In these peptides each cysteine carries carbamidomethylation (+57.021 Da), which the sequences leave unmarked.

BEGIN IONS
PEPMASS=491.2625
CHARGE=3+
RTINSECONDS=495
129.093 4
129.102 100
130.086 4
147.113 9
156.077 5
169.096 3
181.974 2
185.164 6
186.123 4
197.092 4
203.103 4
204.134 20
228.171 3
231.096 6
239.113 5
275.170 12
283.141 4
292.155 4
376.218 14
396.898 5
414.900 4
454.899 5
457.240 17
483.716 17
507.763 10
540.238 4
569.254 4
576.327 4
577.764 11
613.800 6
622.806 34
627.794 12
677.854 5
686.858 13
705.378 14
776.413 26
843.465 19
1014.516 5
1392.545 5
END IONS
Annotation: 129.102 -> y1-H2O, 130.086 -> y1-NH3, 147.113 -> y1, 186.123 -> y2-H2O, 203.103 -> int TE-CO, 204.134 -> y2, 228.171 -> b2, 231.096 -> int TE, 239.113 -> int TH, 275.170 -> y3, 376.218 -> y4, 457.240 -> y9++, 507.763 -> y10++, 576.327 -> y6, 613.800 -> y12-H2O++, 622.806 -> y12++, 677.854 -> y13-H2O++, 686.858 -> y13++, 705.378 -> y7, 776.413 -> y8, 1014.516 -> y10
Interpretation: VKTETHAETVTAGK
Reliability: 0.99
Next best: nothing close
Formula: C62H106N18O23; Mass error: -1.5 ppm; Intensity explained: 73%; Source protein: Transcription factor 20 (TCF20, Q9UGU0); Neutral mass: 1470.766 Da

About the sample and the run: In terms of species, the sample is from Homo sapiens. Sample details: strain: Flp-In 293 T-REx; material: cells; genotype: BirA*-GR3KR SUMOylation-deficient glucocorticoid receptor (K277,293,703R), tetracycline-inducible; treatment: dexamethasone; time: 6 h; extract: Strep-Tactin biotin pull-down. Digestion: trypsin. Fragmentation: HCD; instrument: LTQ Orbitrap Elite.